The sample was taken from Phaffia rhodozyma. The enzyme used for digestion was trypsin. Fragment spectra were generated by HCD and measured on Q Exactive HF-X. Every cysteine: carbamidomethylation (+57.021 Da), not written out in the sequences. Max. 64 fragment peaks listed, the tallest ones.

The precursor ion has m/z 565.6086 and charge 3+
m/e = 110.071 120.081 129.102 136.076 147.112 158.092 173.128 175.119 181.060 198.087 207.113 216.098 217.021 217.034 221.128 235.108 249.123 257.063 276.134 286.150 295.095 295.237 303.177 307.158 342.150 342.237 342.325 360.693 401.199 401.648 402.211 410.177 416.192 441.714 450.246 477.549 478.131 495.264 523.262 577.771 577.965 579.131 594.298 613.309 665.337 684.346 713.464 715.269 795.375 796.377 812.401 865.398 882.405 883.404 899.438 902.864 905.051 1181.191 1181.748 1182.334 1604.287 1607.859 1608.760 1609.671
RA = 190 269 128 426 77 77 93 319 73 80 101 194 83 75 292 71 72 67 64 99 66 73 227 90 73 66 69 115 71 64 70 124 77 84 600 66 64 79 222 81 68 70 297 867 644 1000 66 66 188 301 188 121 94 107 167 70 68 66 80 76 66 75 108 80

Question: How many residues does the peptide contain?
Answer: Residues: 15.

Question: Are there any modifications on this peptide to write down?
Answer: Nope.

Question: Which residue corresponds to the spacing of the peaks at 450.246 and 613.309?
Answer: gap=163.063; residue=tyrosine (Y); residue mass=163.063

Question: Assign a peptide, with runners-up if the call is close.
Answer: SNAHLAAMSQAYFQR
Probability: 99%

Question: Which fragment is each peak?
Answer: [(175.12, "y1"), (303.18, "y2"), (450.25, "y3"), (613.31, "y4"), (307.16, "y4++"), (684.35, "y5"), (812.40, "y6"), (899.44, "y7"), (410.18, "b4"), (523.26, "b5"), (594.30, "b6"), (665.34, "b7"), (796.38, "b8"), (883.40, "b9"), (158.09, "y1-NH3"), (286.15, "y2-NH3"), (795.38, "y6-NH3"), (882.41, "y7-NH3"), (577.77, "y10-H2O++"), (865.40, "b9-H2O"), (495.26, "a5"), (198.09, "internal SQ-H2O"), (207.11, "internal AY-CO"), (216.10, "internal SQ"), (235.11, "internal AY"), (276.13, "internal FQ"), (110.07, "immonium H"), (120.08, "immonium F"), (136.08, "immonium Y")]

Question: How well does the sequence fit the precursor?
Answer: The computed m/z is 565.6071; the error is therefore +2.7 ppm.

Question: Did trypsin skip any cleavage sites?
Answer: No site was missed.

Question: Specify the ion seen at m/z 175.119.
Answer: The ion y1 accounts for m/z 175.119: the last residue (R), charge 1+.

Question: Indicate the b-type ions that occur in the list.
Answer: b4, b5, b6, b7, b8 and b9.